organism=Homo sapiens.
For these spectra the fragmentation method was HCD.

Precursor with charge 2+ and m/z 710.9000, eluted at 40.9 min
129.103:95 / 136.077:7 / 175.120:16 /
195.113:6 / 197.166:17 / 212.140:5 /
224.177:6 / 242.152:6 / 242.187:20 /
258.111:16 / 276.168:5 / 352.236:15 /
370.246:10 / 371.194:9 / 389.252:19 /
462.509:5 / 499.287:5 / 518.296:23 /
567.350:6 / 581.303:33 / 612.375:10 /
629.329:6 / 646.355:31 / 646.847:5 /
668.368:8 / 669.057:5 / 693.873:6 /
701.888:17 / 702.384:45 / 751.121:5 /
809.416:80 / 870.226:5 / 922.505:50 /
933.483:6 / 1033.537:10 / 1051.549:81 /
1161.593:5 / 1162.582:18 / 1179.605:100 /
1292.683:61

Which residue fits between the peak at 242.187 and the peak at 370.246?
The peaks are 128.059 apart, matching glutamine (Q) with residue mass 128.059.

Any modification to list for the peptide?
None to report.

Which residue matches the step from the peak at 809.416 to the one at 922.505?
Between the peaks lies a gap of 113.089, matching leucine or isoleucine (L/I), for which the residue mass is 113.084.

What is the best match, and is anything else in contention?
1. KLQEIYQELTR - near certain

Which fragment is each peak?
1179.61 -> y(9), 1051.55 -> y(8), 809.42 -> y(6), 1292.68 -> y(10), 922.51 -> y(7), 702.38 -> precursor-NH3^2, 581.30 -> y(9)-H2O^2, 646.36 -> y(5), 518.30 -> y(4), 242.19 -> b(2), 389.25 -> y(3), 1162.58 -> y(9)-NH3, 701.89 -> precursor-H2O^2, 175.12 -> y(1), 258.11 -> int. QE, 352.24 -> b(3)-H2O, 612.38 -> b(5), 1033.54 -> y(8)-H2O, 370.25 -> b(3), 371.19 -> int. LQE, 136.08 -> Y immonium, 242.15 -> int. LQ, 629.33 -> y(5)-NH3, 224.18 -> b(2)-H2O, 1161.59 -> y(9)-H2O, 646.85 -> y(10)^2, 499.29 -> b(4), 276.17 -> y(2)

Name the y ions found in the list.
y1, y2, y3, y4, y5, y6, y7, y8, y9 and y10.